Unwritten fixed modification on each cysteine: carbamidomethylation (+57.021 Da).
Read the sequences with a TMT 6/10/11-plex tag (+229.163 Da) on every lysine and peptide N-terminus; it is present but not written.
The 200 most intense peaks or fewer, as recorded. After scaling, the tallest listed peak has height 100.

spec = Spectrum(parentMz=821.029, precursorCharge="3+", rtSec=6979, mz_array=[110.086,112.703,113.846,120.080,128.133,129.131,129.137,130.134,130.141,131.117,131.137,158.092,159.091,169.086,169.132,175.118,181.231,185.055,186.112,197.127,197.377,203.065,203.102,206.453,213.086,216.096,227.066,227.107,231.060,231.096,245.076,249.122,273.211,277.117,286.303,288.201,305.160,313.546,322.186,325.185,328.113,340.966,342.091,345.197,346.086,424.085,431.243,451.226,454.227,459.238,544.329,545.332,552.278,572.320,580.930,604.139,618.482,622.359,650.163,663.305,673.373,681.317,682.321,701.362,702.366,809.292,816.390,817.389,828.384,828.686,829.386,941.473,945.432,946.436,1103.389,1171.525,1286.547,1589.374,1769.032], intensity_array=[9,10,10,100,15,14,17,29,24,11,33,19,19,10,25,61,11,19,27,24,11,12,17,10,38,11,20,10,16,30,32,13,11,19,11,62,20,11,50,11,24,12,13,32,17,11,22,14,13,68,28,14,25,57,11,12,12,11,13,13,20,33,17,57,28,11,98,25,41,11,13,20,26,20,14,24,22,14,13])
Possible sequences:
1) DNLEDETEDDDLFETEFR (confidence 0.99)
Modified residues: only the fixed ones
Calculated monoisotopic mass: 2460.0655 Da
Source protein: 5'-3' exoribonuclease 1 (XRN1, Q8IZH2)
Neutral mass: 2460.065 Da
Stretches of unproven order: T7-E8
Ion assignments: 175.118 = y1; 322.186 = y2; 451.226 = y3; 552.278 = y4; 681.317 = y5; 828.384 = y6; 941.473 = y7; 1171.525 = y9; 1286.547 = y10; 345.197 = b1; 459.238 = b2; 572.320 = b3; 701.362 = b4; 816.390 = b5; 945.432 = b6; 158.092 = y1-NH3; 305.160 = y2-NH3; 663.305 = y5-H2O; 431.243 = a2; 544.329 = a3; 673.373 = a4; 203.065 = int. DD-CO; 203.102 = int. ET-CO; 213.086 = int. ET-H2O; 227.066 = int. ED-H2O; 231.060 = int. DD; 231.096 = int. ET; 245.076 = int. ED; 249.122 = int. FE-CO; 277.117 = int. FE; 346.086 = int. DDD; 120.080 = imm F; 128.133 = reporter; 129.131 = reporter; 129.137 = reporter; 130.134 = reporter; 130.141 = reporter; 131.137 = reporter; 545.332 = a3+i; 682.321 = y5+i; 702.366 = b4+i; 817.389 = b5+i; 829.386 = y6+i; 946.436 = b6+i

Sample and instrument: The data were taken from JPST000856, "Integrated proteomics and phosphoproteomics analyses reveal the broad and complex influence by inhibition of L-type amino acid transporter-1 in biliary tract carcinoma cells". Source species: Homo sapiens. Recorded for this sample: strain: KKU-100; material: biliary tract cancer cells; extract: whole proteome. Peptides were produced with trypsin as the protease. The instrument was Q Exactive.